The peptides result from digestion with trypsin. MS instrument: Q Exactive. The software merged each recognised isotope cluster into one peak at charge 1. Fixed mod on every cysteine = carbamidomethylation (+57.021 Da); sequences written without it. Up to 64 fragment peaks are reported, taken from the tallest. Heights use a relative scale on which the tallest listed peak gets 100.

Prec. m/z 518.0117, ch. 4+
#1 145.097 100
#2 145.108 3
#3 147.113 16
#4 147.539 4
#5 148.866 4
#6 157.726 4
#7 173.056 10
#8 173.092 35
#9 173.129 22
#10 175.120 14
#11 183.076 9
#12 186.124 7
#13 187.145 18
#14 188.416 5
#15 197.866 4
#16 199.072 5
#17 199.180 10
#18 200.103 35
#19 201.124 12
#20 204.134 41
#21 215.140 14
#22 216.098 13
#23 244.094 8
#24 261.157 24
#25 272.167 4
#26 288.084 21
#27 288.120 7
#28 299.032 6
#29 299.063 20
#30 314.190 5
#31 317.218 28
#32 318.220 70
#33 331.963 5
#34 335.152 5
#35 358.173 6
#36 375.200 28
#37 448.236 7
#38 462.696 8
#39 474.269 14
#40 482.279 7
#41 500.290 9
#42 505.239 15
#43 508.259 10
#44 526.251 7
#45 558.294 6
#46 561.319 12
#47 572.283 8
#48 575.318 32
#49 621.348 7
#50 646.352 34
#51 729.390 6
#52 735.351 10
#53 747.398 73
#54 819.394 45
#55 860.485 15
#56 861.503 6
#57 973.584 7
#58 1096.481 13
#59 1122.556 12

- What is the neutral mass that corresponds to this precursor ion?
  Using (m/z − 1.00728) × 4, the mass is 2068.018 Da.

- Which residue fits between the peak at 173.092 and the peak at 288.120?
  Peak-to-peak difference 115.028; matches aspartate (D), residue mass 115.027.

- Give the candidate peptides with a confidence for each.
  TADGDEGGKHQLITATVNGGK 0.99

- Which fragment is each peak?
  a2+ = 145.097, y1+ = 147.113, internal-DG = 173.056, b2+ = 173.092, internal-TV-CO = 173.129, y2-H2O+ = 186.124, internal-IT-CO = 187.145, internal-TV = 201.124, y2+ = 204.134, internal-IT = 215.140, internal-ADG = 244.094, y3+ = 261.157, internal-DGD = 288.084, b3+ = 288.120, y4-NH3+ = 358.173, y4+ = 375.200, y5+ = 474.269, y6-NH3+ = 558.294, y6+ = 575.318, y7+ = 646.352, y8-H2O+ = 729.390, y8+ = 747.398, y9+ = 860.485, b11+ = 1096.481

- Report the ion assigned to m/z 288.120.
  m/z 288.120 is labelled b3+, which refers to the first 3 residues (TAD), charge 1+.

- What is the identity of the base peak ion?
  The ion observed at m/z 145.097 is a2+. It represents the first 2 residues (TA), charge 1+, minus CO.

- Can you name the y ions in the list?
  y1, y2, y3, y4, y5, y6, y7, y8 and y9.

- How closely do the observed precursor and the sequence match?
  Expected m/z 518.0119; deviation -0.4 ppm.